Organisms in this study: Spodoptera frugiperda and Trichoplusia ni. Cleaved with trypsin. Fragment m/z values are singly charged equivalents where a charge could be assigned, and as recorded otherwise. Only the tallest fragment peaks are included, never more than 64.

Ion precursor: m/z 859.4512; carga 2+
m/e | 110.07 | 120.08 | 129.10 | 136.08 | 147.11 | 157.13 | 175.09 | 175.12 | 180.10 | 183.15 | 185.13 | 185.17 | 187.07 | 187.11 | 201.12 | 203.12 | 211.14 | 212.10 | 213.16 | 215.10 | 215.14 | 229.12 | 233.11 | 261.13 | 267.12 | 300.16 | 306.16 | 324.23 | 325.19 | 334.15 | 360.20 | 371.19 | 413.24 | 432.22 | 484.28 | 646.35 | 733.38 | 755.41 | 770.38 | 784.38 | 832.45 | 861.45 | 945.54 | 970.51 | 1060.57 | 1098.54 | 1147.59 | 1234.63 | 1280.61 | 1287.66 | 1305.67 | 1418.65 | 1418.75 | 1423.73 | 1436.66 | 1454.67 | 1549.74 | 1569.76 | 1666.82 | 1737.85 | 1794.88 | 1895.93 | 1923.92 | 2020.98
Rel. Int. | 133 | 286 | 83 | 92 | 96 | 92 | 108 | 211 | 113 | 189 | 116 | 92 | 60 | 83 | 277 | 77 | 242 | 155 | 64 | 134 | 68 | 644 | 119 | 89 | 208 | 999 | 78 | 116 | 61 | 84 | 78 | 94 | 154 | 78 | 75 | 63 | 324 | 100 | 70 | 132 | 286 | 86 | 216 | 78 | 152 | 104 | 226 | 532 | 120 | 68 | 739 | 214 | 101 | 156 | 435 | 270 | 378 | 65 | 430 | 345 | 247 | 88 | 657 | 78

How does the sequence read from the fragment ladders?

Precursor m/z 859.4512 at 2+ works out to 1716.888 Da neutral mass.

y ladder, starting at 19.018 for water plus a proton, read from the C-terminus:
y1 175.12: +156.10 = R
y3 432.22: +257.10 = tentatively A + W, or C(+57.02) + P, or E + Q, order unknown
y5 646.35: +214.13 = tentatively L/I + T, order unknown
y6 733.38: +87.03 = S
y7 832.45: +99.07 = V
y8 945.54: +113.09 = L/I
y9 1060.57: +115.03 = D
y10 1147.59: +87.02 = S
y11 1234.63: +87.04 = S
y12 1305.67: +71.04 = A
y13 1418.75: +113.08 = L/I
From the last y ion to the whole peptide (MH+): 299.15 = tentatively L/I + W, order unknown

b ions read from the N-terminal end; the starting point is a proton (1.007):
b2 229.12: +228.11 = tentatively D + L/I, or E + V, or M + P, order unknown
b3 300.16: +71.04 = A
b4 413.24: +113.08 = L/I
b5 484.28: +71.04 = A

Together the steps give [228.11 Da]ALASSDLVS[214.13 Da][257.10 Da]R, with each open stretch written as its mass. Read L as L or I.

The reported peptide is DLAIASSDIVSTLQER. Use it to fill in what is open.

228.11 Da is DL, whose residues add up to 228.111.
214.13 Da is TL, whose residues add up to 214.132.
257.10 Da is QE, whose residues add up to 257.101.
Whole peptide: calculated 1716.889 Da, measured 1716.888.

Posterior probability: 99%
Ions assigned: 175.12 [y1] | 432.22 [y3] | 646.35 [y5] | 733.38 [y6] | 832.45 [y7] | 945.54 [y8] | 1060.57 [y9] | 1147.59 [y10] | 1234.63 [y11] | 1305.67 [y12] | 1418.75 [y13] | 229.12 [b2] | 300.16 [b3] | 413.24 [b4] | 484.28 [b5] | 1287.66 [y12-H2O] | 201.12 [a2] | 157.13 [int LA-CO] | 185.13 [int LA] | 185.17 [int IV-CO] | 187.11 [int VS] | 213.16 [int IV] | 215.14 [int TL] | 371.19 [int LQE]